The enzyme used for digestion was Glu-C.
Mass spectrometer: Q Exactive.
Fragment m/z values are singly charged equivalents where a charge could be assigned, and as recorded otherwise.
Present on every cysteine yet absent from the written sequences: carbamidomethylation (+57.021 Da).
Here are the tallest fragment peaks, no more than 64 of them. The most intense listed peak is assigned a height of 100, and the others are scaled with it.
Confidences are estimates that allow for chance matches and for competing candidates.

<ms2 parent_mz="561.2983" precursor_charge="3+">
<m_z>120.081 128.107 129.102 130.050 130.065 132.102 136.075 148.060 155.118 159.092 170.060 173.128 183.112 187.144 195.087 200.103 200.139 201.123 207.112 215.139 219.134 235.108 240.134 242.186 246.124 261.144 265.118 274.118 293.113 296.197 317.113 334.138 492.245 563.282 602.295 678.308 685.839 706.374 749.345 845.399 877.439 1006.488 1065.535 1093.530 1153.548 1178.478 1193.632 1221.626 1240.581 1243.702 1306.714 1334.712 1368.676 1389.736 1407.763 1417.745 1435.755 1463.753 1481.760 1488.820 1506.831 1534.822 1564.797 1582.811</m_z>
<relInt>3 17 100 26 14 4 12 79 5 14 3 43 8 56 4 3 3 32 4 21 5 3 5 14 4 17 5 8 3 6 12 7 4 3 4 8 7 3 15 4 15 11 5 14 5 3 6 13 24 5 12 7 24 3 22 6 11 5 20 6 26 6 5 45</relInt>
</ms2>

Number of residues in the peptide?
Residues: 14.

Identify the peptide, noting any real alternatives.
VTLKSFEKAKESWE
Estimated probability: 0.99
Lower-ranked matches: none close

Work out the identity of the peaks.
immonium F = 120.081, y1-H2O = 130.050, y1 = 148.060, immonium W = 159.092, a2 = 173.128, b2-H2O = 183.112, int(TL-CO) = 187.144, int(KA) = 200.139, b2 = 201.123, int(SF-CO) = 207.112, int(TL) = 215.139, int(SF) = 235.108, int(LK) = 242.186, int(SW-CO) = 246.124, int(SW) = 274.118, b3-H2O = 296.197, y2 = 334.138, int(KSFE) = 492.245, y5 = 678.308, y6 = 749.345, y7 = 877.439, y8 = 1006.488, y9 = 1153.548, y10 = 1240.581, b11-H2O = 1243.702, y11 = 1368.676, y12-H2O = 1463.753, y12 = 1481.760, a13 = 1506.831, b13 = 1534.822, y13-H2O = 1564.797, y13 = 1582.811

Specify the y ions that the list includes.
y1, y2, y5, y6, y7, y8, y9, y10, y11, y12 and y13.